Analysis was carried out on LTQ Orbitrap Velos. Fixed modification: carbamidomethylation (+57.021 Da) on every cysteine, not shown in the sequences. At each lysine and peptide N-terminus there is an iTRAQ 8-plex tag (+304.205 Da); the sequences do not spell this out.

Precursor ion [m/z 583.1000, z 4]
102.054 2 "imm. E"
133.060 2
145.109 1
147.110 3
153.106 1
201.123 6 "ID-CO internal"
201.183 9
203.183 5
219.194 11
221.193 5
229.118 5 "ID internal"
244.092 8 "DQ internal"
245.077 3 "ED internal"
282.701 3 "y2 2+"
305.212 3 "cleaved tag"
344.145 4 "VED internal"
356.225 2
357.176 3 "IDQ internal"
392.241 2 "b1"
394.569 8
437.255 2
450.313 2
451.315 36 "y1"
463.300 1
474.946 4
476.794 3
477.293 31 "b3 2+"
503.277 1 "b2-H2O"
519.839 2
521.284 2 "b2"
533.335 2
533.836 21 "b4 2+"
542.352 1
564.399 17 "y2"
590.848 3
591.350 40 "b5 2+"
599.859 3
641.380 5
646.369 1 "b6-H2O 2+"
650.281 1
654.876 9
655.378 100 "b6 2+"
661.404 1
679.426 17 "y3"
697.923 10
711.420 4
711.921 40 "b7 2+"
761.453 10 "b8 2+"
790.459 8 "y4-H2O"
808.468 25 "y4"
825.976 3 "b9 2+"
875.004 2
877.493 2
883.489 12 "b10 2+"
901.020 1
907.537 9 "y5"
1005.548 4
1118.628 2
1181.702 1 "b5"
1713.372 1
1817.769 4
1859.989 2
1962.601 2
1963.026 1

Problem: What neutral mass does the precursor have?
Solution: 2328.371 Da; that is (m/z − 1.00728) times 4.

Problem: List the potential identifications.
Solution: SEKIDQIVEDLK (secure)

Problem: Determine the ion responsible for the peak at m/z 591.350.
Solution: What appears at m/z 591.350 is b5 2+, namely the first 5 residues (SEKID), charge 2+.

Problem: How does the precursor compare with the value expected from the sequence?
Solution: Calculation gives m/z 583.0990, hence an error of +1.7 ppm.